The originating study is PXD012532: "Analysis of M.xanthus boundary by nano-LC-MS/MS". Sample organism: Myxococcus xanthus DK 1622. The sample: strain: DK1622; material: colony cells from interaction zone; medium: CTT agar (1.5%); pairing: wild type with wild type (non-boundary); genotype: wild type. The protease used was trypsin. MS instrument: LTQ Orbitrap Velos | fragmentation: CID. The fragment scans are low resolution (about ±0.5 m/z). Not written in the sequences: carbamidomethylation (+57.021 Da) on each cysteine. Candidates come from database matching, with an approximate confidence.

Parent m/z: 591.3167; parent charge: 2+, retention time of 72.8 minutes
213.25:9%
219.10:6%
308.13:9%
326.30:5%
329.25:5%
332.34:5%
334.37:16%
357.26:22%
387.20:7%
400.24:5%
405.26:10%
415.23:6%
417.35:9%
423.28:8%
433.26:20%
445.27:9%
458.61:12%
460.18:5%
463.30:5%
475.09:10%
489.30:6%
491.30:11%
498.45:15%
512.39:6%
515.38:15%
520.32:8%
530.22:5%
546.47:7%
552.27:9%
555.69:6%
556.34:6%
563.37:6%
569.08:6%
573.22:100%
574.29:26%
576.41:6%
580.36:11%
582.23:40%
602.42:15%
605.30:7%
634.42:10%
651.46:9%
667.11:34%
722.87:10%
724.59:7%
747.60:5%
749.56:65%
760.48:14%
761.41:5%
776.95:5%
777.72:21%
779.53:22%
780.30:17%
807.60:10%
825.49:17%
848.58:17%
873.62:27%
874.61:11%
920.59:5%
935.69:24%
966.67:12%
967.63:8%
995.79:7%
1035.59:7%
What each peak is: 357.26: y3 | 515.38: y5 | 602.42: y6 | 749.56: y7 | 848.58: y8 | 433.26: b4 | 580.36: b5 | 825.49: b8 | 1035.59: b10 | 415.23: b4-H2O | 563.37: b5-NH3 | 405.26: a4 | 498.45: y9++ or y5-NH3 | 582.23: precursor-H2O++
Hits:
1. ADFVFSGTPIK (confidence 0.99)
Molecular formula: C56H84N12O16
Calculated mass: 1180.6128 Da
Mass error: +5.1 ppm
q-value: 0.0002
Protein match: diguanylate cyclase (MXAN_5199, Q1D1X1)
Location: 249-259
Protein's organism: Myxococcus xanthus
Precursor neutral mass: 1180.619 Da
Residues whose order the peaks leave open: A1-F3, G7-T8, P9-I10